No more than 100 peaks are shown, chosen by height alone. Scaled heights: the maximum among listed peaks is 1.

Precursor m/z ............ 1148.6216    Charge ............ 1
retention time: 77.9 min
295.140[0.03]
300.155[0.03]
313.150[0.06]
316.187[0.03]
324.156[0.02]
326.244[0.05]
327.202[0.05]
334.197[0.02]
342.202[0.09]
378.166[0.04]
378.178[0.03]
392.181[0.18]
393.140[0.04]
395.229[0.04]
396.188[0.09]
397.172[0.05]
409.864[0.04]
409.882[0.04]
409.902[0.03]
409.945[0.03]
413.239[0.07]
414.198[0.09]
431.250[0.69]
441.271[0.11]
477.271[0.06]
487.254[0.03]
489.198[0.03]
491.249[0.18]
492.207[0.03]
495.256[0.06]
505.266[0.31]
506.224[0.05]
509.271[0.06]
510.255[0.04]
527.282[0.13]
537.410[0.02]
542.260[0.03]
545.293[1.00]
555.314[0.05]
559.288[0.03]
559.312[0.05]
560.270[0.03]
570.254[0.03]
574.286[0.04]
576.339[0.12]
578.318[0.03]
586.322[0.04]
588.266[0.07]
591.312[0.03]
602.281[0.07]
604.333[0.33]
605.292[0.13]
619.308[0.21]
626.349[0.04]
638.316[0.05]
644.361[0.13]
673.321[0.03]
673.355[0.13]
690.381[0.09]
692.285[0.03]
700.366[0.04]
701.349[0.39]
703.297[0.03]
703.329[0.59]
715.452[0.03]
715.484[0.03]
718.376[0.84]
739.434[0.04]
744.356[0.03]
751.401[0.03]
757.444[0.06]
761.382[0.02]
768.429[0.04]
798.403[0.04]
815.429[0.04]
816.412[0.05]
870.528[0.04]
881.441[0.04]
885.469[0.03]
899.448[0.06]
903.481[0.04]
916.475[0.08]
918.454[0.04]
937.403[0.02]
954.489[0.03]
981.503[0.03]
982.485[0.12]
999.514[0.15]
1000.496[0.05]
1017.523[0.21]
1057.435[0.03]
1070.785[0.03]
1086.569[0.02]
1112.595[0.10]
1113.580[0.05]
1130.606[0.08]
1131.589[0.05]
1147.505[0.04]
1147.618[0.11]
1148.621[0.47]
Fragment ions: 334.20 -> y3; 431.25 -> y4; 545.29 -> y5; 644.36 -> y6; 757.44 -> y7; 870.53 -> y8; 392.18 -> b3; 505.27 -> b4; 604.33 -> b5; 718.38 -> b6; 815.43 -> b7; 916.48 -> b8; 1017.52 -> b9; 316.19 -> y3-H2O; 413.24 -> y4-H2O; 527.28 -> y5-H2O; 626.35 -> y6-H2O; 739.43 -> y7-H2O; 586.32 -> b5-H2O; 700.37 -> b6-H2O; 701.35 -> b6-NH3; 798.40 -> b7-NH3; 899.45 -> b8-NH3; 999.51 -> b9-H2O; 1000.50 -> b9-NH3; 477.27 -> a4; 576.34 -> a5; 690.38 -> a6; 1130.61 -> p-H2O; 1131.59 -> p-NH3; 1148.62 -> p; 295.14 -> int(NPT-H2O); 300.16 -> int(PTT); 313.15 -> int(NPT); 326.24 -> int(ILV); 327.20 -> int(LVN); 342.20 -> int(DIL); 414.20 -> int(NPTT); 441.27 -> int(DILV)
Peptide call: YDILVNPTTL (almost certain)
Modifications: none | Precursor mass error: +1.6 ppm | Share of listed intensity explained: 64% | Backbone bonds with an ion: 8 of 9 | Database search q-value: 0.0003 | From protein: Bifunctional apoptosis regulator (BFAR, Q9NZS9) | Taxon: Homo sapiens | Neutral mass: 1147.614 Da | Residues the ladder does not order: Y1-D2

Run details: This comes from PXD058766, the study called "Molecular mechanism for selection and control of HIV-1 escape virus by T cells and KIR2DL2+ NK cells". Species listed for the study: Homo sapiens and Human immunodeficiency virus 1. Sample preparation did not include digestion with a protease. The instrument in this experiment was Q Exactive HF.